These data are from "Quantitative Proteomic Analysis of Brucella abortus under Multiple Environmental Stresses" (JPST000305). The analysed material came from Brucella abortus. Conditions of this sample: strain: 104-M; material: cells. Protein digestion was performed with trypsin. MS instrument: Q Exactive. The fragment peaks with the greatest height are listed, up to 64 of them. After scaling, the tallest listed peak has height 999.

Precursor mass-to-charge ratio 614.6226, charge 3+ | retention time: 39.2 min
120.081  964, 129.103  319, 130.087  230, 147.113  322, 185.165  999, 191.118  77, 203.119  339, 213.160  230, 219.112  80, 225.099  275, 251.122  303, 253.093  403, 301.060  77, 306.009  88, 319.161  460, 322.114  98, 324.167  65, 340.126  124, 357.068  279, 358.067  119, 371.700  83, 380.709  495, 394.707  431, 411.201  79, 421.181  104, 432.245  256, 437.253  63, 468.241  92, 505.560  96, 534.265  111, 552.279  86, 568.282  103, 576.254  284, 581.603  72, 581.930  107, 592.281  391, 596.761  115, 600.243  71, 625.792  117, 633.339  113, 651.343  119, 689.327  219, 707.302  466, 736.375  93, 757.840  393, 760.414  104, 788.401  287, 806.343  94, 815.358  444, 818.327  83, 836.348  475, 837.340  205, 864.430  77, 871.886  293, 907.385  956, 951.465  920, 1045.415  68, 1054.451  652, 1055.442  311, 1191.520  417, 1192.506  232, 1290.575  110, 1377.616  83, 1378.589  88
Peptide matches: {"VLDHSVHFAEDC[Carbamidomethyl]IGDK": "99%"}
Modified residues: carbamidomethylation on C12 | Molecular formula: C79H120N22O27S | Monoisotopic mass: 1840.8414 Da | Error: +2.5 ppm | Matched intensity: 70% | Protein: Phosphoglycerate kinase (pgk, Q9L560) | Protein positions: 83-98 | Order not fixed by the main ion series: G14-D15
Interpreted peaks: 147.113 [y(1)] | 319.161 [y(3)] | 432.245 [y(4)] | 592.281 [y(5)] | 707.302 [y(6)] | 836.348 [y(7)] | 907.385 [y(8)] | 1054.451 [y(9)] | 1191.520 [y(10)] | 1290.575 [y(11)] | 1377.616 [y(12)] | 757.840 [y(13)^2] | 505.560 [y(13)^3] | 815.358 [y(14)^2] | 871.886 [y(15)^2] | 581.603 [y(15)^3] | 213.160 [b(2)] | 552.279 [b(5)] | 651.343 [b(6)] | 788.401 [b(7)] | 394.707 [b(7)^2] | 468.241 [b(8)^2] | 568.282 [b(10)^2] | 625.792 [b(11)^2] | 129.103 [y(1)-H2O] | 130.087 [y(1)-NH3] | 818.327 [y(7)-H2O] | 806.343 [y(14)-H2O^2] | 534.265 [b(5)-H2O] | 633.339 [b(6)-H2O] | 185.165 [a(2)] | 760.414 [a(7)] | 191.118 [int FA-CO] | 219.112 [int FA] | 225.099 [int HS] | 253.093 [int DH] | 322.114 [int DHS-H2O] | 324.167 [int HSV] | 340.126 [int DHS] | 120.081 [imm(F)]